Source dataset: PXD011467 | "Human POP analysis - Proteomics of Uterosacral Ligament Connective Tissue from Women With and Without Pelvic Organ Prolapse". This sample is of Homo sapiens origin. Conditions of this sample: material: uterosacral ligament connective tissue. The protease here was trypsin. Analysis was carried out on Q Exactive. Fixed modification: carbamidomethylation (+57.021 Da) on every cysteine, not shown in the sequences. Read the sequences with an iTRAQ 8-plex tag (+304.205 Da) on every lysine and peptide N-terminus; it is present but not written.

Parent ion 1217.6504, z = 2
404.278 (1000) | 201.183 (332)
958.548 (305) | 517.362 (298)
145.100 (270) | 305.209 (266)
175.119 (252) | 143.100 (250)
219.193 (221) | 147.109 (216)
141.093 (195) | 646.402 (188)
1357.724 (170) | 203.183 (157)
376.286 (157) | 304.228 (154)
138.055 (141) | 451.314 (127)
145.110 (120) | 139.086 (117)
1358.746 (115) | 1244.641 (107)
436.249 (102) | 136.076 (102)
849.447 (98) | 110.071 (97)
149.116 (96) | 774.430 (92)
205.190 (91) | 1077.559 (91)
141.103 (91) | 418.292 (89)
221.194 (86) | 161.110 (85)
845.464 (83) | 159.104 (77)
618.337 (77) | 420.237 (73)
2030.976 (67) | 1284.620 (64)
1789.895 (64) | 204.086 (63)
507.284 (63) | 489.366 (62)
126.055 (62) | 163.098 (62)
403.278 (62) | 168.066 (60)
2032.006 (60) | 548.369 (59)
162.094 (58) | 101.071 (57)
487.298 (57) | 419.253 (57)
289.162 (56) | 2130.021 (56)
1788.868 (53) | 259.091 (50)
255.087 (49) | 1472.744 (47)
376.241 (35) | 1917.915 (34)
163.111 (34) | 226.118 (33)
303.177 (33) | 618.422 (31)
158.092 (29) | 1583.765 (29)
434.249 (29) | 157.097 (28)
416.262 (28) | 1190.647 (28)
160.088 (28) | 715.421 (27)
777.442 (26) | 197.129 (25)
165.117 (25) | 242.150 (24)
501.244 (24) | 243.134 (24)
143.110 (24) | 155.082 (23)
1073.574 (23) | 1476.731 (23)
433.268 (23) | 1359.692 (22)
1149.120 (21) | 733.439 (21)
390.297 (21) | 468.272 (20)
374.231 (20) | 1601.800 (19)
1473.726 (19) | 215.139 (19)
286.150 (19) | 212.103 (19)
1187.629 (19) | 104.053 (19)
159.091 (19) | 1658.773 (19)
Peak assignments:
y1: 175.119
y2: 303.177
y3: 416.262
y4: 487.298
y5: 618.337
y7: 774.430
y8: 845.464
y9: 958.548
y10: 1073.574
y11: 1187.629
y12: 1244.641
y13: 1357.724
y14: 1472.744
y17: 1788.868
y18: 1917.915
b1: 404.278
b2: 517.362
b3: 646.402
b4: 733.439
b7: 1077.559
b8: 1190.647
b11: 1476.731
y1-NH3: 158.092
y2-NH3: 286.150
y15-NH3: 1583.765
b4-H2O: 715.421
a1: 376.286
a2: 489.366
a3: 618.422
internal LAG: 242.150
imm Q: 101.071
imm M: 104.053
tag ion: 305.209
Putative IDs:
#1 VIESTQDLGNDLAGVMALQR, 0.99
Modifications: only the fixed ones
Theoretical neutral mass: 2433.2840 Da
Precursor mass error: +0.9 ppm
Cleavages seen: 17 of 19
Organism: Homo sapiens